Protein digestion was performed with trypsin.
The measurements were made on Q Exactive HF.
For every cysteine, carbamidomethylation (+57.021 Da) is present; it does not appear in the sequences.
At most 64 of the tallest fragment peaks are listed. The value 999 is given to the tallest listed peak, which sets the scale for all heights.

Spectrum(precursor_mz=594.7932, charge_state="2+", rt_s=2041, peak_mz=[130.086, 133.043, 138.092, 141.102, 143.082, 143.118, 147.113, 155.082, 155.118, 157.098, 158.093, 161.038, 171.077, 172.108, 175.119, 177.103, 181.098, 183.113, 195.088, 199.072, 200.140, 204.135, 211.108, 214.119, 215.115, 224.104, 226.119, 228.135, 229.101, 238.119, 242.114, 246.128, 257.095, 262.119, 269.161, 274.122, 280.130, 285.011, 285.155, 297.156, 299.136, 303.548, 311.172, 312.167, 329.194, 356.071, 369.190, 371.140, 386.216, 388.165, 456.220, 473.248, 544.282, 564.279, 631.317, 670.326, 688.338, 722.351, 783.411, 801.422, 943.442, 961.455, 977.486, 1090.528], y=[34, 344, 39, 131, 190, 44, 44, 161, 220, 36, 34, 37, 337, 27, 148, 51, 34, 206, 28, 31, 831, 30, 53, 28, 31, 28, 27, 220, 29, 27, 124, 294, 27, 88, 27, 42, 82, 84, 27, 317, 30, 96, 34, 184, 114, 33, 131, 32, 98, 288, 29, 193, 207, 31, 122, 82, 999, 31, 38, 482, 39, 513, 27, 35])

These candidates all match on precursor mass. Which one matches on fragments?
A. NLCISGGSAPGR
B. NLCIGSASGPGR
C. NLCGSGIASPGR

Answer: B
Ion matches (b and y): 8 for A, 11 for B and 6 for C.

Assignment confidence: 99%
Peak assignments: 133.043 -> imm C(cam), 155.082 -> internal-GP, 158.093 -> y1-NH3, 175.119 -> y1, 200.140 -> a2, 211.108 -> b2-NH3, 215.115 -> y2-NH3, 224.104 -> internal-SGP-H2O, 228.135 -> b2, 242.114 -> internal-SGP, 246.128 -> internal-LC-CO, 274.122 -> internal-LC, 299.136 -> internal-SGPG, 312.167 -> y3-NH3, 329.194 -> y3, 369.190 -> y4-NH3, 371.140 -> b3-NH3, 386.216 -> y4, 388.165 -> b3, 456.220 -> y5-NH3, 473.248 -> y5, 544.282 -> y6, 631.317 -> y7, 670.326 -> y8-H2O, 688.338 -> y8, 783.411 -> y9-H2O, 801.422 -> y9, 943.442 -> y10-H2O, 961.455 -> y10